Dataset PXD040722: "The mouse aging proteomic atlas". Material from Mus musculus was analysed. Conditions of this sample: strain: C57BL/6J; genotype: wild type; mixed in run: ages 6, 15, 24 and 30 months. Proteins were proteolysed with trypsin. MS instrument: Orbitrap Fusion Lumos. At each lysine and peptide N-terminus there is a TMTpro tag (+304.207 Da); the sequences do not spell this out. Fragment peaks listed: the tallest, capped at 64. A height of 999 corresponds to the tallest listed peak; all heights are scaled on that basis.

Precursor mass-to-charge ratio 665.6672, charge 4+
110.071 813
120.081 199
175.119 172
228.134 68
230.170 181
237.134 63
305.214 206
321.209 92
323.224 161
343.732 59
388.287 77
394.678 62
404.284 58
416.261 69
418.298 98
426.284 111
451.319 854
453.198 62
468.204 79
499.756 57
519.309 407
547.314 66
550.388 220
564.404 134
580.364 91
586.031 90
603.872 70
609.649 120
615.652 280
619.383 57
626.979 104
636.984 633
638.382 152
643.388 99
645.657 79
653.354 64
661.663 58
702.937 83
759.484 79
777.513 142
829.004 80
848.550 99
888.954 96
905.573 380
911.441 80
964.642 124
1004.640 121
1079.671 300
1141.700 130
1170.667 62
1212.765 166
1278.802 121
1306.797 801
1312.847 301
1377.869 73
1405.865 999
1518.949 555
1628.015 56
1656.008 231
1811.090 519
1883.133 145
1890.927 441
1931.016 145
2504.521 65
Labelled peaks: 1405.865 -> b7 | 451.319 -> y1 | 110.071 -> immonium H | 1306.797 -> b6 | 1518.949 -> b8 | 905.573 -> y6 | 1079.671 -> b4 | 1656.008 -> b9 | 550.388 -> y2 | 305.214 -> intact tag | 1883.133 -> b12 | 777.513 -> y4 | 1141.700 -> y8 | 964.642 -> b3 | 1278.802 -> a6 | 1004.640 -> y7 | 426.284 -> b2++ | 848.550 -> y5 | 1377.869 -> a7 | 228.134 -> int. QV | 237.134 -> int. HV | 619.383 -> y9-NH3++ | 1628.015 -> a9
Suggested sequence: NKLDQVVIHVGALNVK
P(correct): 99%
Formula: C102[13C]21H210N26[15N]6O31
Monoisotopic mass: 2658.6366 Da
Precursor mass error: +1.1 ppm
Matched intensity: 53%
Bonds covered: 12 of 15
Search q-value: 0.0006
From protein: N-acetylneuraminate lyase (Npl, Q9DCJ9)
Position in protein: 76-91
Protein's organism: Mus musculus
Observed mass: 2658.640 Da
Residues the ladder does not order: N1-K2, Q5-V6, L13-N14